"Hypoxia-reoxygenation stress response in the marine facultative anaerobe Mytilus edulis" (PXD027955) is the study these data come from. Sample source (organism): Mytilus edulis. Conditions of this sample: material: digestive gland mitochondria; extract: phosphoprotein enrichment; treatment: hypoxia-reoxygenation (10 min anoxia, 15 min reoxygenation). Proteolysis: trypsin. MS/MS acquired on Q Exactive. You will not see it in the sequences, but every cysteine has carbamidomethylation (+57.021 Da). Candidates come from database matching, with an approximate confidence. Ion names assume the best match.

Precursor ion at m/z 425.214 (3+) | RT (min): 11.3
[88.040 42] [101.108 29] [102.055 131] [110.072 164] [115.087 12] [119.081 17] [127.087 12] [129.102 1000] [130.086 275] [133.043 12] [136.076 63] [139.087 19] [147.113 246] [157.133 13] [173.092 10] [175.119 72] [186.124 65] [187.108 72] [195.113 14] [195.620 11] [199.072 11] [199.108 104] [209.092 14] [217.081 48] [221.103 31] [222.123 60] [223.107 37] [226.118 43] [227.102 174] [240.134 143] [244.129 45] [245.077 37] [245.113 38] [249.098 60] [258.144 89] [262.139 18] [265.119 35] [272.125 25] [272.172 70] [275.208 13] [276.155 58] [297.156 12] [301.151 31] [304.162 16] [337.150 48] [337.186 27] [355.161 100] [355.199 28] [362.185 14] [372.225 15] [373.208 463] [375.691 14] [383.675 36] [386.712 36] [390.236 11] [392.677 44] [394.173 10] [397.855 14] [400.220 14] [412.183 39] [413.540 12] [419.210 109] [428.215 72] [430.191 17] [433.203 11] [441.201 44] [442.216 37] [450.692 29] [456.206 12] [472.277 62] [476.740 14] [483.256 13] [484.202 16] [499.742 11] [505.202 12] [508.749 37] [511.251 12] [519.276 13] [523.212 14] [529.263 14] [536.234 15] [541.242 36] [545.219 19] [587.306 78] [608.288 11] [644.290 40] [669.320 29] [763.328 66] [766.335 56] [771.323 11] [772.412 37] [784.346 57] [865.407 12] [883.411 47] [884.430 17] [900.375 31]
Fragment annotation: 129.102 y1-H2O, 373.208 y3, 130.086 y1-NH3, 147.113 y1, 227.102 internal PE, 240.134 b2-H2O, 102.055 a1, 419.210 prec-H2O 3+, 199.108 internal PE-CO, 355.161 b3-H2O, 258.144 b2, 587.306 y5, 187.108 y3 2+, 186.124 internal GK, 472.277 y4, 276.155 y2, 784.346 b7-H2O, 217.081 internal DE-CO, 883.411 b8-H2O, 244.129 internal KD, 392.677 b7-H2O 2+, 441.201 internal DVPE, 88.040 D immonium, 245.077 internal DE, 772.412 y7, 442.216 b8-H2O 2+, 508.749 y9 2+, 386.712 y7 2+, 301.151 internal GKD, 669.320 b6-H2O, 101.108 K immonium, 355.199 y3-H2O, 884.430 y8-NH3, 430.191 internal KDEG, 484.202 b4-H2O, 209.092 internal PE-H2O, 400.220 internal GKDV, 499.742 b9 2+
Best candidate: EKDEGKDVPEK
Estimated confidence: 99%
Alternative assignments: nothing close
Mods: none; Share of listed intensity explained: 70%; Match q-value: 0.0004; Taxon: Mytilus edulis